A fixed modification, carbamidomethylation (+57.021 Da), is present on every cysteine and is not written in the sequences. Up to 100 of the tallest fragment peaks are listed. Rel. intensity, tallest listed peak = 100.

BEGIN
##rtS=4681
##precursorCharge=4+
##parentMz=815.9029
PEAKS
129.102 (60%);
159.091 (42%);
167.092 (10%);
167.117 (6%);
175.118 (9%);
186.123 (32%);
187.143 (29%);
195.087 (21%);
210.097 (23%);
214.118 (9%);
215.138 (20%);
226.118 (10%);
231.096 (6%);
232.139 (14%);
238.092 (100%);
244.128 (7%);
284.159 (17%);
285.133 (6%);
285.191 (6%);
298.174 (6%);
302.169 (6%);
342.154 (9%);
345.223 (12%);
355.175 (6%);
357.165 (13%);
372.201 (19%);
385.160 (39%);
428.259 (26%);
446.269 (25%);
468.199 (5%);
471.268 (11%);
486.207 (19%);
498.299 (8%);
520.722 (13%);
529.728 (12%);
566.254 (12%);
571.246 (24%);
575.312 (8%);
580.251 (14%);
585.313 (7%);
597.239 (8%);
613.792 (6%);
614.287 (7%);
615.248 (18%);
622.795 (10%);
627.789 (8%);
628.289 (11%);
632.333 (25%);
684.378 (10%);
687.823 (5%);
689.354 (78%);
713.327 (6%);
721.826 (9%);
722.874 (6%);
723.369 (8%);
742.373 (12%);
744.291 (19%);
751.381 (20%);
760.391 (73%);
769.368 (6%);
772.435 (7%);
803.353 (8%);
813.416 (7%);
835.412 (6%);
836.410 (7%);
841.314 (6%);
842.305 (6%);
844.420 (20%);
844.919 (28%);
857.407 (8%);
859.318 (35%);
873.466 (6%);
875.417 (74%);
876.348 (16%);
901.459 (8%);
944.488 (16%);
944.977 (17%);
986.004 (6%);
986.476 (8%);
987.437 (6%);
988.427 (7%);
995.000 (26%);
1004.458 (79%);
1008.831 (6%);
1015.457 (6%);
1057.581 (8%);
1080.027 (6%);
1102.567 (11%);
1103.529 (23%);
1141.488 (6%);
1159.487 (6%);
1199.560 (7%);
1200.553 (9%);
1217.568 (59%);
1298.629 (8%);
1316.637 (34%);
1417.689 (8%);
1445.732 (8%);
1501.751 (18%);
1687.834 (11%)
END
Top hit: [+43.0058]-GHFTEEDKATITSLWGKVNVEDAGGETLGR
How sure: 99%
Mods: carbamylation on the N-terminus
Calculated monoisotopic mass: 3259.5745 Da
Mass error: +2.4 ppm
Matched intensity: 78%
Cleavages seen: 25 of 29
Order not fixed by the main ion series: G1-H2, K8-A9, T12-L14
Peaks accounted for: 238.092 b2; 1004.458 y10; 689.354 y7; 875.417 y9; 760.391 y8; 1217.568 y12; 159.091 W immonium; 385.160 b3; 859.318 b7; 1316.637 y13; 186.123 GK internal; 187.143 TI-28 internal; 844.919 y16^2+ iso1; 995.000 y19^2+; 428.259 y4-18; 446.269 y4; 632.333 y6; 571.246 b10-18^2+; 210.097 a2; 1103.529 y11; 844.420 y16^2+; 215.138 TI internal; 751.381 y15^2+; 486.207 b4; 372.201 WGK internal; 744.291 b6; 1501.751 y15; 615.248 b5; 284.159 ITS-18 internal; 232.139 y2; 580.251 b10^2+; 520.722 b9-18^2+; 357.165 a3; 529.728 b9^2+; 742.373 y8-18; 345.223 y3; 471.268 WGKV internal; 1687.834 y16; 628.289 b11-18^2+ iso1; 214.118 VN internal; 721.826 b13-18^2+; 1200.553 y12-17; 175.118 y1; 857.407 y9-18; 627.789 b11-18^2+; 575.312 y5; 597.239 b5-18; 1298.629 y13-18; 1199.560 y12-18; 244.128 DK internal; 1141.488 b10-18; 835.412 y16-18^2+; 1159.487 b10; 302.169 ITS internal; 285.133 HF internal; 231.096 TE internal; 987.437 y10-17; 986.004 y19-18^2+; 285.191 GKV internal; 841.314 b7-18; 722.874 y14^2+; 468.199 b4-18

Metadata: Species of origin: Homo sapiens. The sample: clinical group: histologically normal; time: fetal; material: heart; extract: basic reversed-phase peptide fractionation; method: basic reversed-phase fractionation, LTQ Orbitrap Elite; fraction: 07. Enzyme: trypsin. Fragmentation | HCD.